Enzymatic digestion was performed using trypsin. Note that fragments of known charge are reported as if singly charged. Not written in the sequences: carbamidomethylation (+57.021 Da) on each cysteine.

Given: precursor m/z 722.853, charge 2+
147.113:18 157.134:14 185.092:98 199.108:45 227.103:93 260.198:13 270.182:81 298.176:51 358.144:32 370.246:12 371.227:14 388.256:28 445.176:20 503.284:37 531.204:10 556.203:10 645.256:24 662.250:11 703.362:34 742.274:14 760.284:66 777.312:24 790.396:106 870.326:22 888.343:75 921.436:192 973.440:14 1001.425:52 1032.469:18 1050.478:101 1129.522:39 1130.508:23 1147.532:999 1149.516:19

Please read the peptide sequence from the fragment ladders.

The precursor ion (m/z 722.853, charge 2+) has a neutral mass of 1443.691 Da.

y series, read from the C-terminus, starting from water plus a proton (19.018):
y1 147.113: +128.095 = K
y2 260.198: +113.085 = L/I
y3 388.256: +128.058 = Q
y4 503.284: +115.028 = D
y6 703.362: +200.078 = a gap that may be A + E (this step gives no order)
y7 790.396: +87.034 = S
y8 921.436: +131.040 = M
y9 1050.478: +129.042 = E
y10 1147.532: +97.054 = P
MH+ - last y ion: 297.17 = a stretch that the mass alone does not identify

b series, N-terminal residue first, counted from a proton (1.007):
b2 185.092: +184.085 = a gap that may be P + S (this step gives no order)
b3 298.176: +113.084 = L/I

From these steps alone: (184.085 Da)LPEMS(200.078 Da)DQLK. Mass does not tell L from I, so L stands for either.

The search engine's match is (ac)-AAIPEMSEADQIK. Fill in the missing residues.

- (ac)-AA: calculated 184.085, observed 184.085
- EA: calculated 200.080, observed 200.078
Its calculated mass is 1443.692 Da, and the precursor gives 1443.691.

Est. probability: 0.99
What each peak is:
  147.11 y1
  185.09 b2
  199.11 PE-CO internal
  227.10 PE internal
  260.20 y2
  270.18 a3
  298.18 b3
  358.14 PEM internal
  370.25 y3-H2O
  371.23 y3-NH3
  388.26 y3
  445.18 PEMS internal
  503.28 y4
  645.26 PEMSEA internal
  703.36 y6
  790.40 y7
  921.44 y8
  1032.47 y9-H2O
  1050.48 y9
  1129.52 y10-H2O
  1130.51 y10-NH3
  1147.53 y10